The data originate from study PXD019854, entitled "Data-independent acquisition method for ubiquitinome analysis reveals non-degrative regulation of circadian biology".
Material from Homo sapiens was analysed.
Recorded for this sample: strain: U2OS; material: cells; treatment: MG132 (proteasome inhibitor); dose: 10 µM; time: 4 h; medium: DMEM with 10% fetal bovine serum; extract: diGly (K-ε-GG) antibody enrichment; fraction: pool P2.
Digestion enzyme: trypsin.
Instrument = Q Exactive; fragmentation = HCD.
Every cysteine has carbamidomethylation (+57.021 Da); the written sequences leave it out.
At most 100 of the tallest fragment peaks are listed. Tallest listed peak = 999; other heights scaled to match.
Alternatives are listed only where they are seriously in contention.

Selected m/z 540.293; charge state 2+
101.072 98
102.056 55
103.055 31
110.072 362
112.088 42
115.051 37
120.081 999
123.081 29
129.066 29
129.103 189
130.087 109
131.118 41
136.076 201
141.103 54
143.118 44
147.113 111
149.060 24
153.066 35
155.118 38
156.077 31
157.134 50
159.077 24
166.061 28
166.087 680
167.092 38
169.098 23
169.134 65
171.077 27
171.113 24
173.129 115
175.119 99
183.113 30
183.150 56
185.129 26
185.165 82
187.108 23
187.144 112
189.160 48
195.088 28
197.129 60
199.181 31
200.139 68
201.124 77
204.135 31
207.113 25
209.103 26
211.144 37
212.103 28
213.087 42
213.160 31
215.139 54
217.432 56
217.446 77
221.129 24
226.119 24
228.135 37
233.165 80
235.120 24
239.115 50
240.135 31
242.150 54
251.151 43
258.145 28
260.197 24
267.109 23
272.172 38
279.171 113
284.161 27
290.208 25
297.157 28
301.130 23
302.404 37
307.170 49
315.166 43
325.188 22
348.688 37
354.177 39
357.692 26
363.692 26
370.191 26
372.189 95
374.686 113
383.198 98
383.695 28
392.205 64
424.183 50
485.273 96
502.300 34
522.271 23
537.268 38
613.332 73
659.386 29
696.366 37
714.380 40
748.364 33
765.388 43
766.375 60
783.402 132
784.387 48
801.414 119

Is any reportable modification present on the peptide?
Modified: yes (a diglycine remnant of ubiquitin on K1).

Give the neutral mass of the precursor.
(m/z − 1.00728) × 2 = 1078.571 Da.

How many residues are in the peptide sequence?
It contains 8 residues.

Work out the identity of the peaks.
166.087 y1, 279.171 y2, 372.189 b2, 485.273 b3, 613.332 b4, 307.170 b4(2+), 714.380 b5, 357.692 b5(2+), 801.414 b6, 354.177 b2-18, 696.366 b5-18, 348.688 b5-18(2+), 783.402 b6-18, 784.387 b6-17, 392.205 b6-18(2+), 101.072 Q immonium, 102.056 E immonium, 120.081 F immonium, 167.092 y1+i

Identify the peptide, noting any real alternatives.
K[GG]ELQTSIF, probability 99%